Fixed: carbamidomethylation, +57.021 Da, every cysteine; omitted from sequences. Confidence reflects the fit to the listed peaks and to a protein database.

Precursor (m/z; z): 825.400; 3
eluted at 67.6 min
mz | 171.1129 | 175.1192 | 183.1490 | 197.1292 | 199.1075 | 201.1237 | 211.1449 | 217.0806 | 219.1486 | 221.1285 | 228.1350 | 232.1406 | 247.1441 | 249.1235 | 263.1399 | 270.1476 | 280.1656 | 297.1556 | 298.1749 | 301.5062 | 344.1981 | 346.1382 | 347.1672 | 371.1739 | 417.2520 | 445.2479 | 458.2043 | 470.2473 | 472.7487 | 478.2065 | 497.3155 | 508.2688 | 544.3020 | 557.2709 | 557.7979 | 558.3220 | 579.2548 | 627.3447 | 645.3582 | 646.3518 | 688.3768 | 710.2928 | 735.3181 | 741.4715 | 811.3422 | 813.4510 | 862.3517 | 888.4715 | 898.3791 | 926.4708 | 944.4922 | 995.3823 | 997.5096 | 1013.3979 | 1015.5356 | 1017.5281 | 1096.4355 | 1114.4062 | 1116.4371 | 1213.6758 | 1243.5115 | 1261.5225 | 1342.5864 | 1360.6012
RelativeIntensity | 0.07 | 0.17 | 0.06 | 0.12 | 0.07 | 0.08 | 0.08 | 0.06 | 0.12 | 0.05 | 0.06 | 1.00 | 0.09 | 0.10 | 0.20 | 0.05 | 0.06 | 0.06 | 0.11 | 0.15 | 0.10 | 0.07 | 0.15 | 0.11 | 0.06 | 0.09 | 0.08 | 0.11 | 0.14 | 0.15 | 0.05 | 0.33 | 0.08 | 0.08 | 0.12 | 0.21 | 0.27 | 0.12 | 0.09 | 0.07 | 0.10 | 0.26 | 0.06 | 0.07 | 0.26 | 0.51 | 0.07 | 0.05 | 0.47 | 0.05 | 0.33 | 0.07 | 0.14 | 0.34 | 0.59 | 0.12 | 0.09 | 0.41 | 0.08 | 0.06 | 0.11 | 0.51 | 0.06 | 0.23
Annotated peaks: 175.1192: y1 +R, 232.1406: y2 +G, 347.1672: y3 +D, 478.2065: y4 +M, 579.2548: y5 +T, 710.2928: y6 +M, 811.3422: y7 +T, 898.3791: y8 +S, 1013.3979: y9 +D, 1261.5225: y11 +FT, 1360.6012: y12 +V, 199.1075: b2 +TP, 298.1749: b3 +V, 445.2479: b4 +F, 558.3220: b5 +L, 645.3582: b6 +S, 813.4510: b8 +PA, 944.4922: b9 +M, 1015.5356: b10 +A, 1213.6758: b12 +VV, 995.3823: y9-H2O, 1096.4355: y10-H2O, 1243.5115: y11-H2O, 1342.5864: y12-H2O, 280.1656: b3-H2O, 627.3447: b6-H2O, 926.4708: b9-H2O, 997.5096: b10-H2O, 171.1129: a2, 417.2520: a4, 197.1292: int PV, 201.1237: int LS, 217.0806: int TD, 219.1486: int VF-CO, 221.1285: int FT-CO, 247.1441: int VF, 249.1235: int FT, 344.1981: int PVF, 371.1739: int PAMA
Sequence: TPVFLSPAMAVVFTDSTMTMDGR - 99%
Theoretical neutral mass: 2473.1691 Da; Matched intensity: 73%; Bond coverage: 19 of 22; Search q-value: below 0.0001; Order taken from the database: T1-P2, P7-A8, F13-T14

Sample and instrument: The sample was prepared from Streptomyces peucetius subsp. caesius. The digestion used trypsin. Setup: Q Exactive HF, HCD.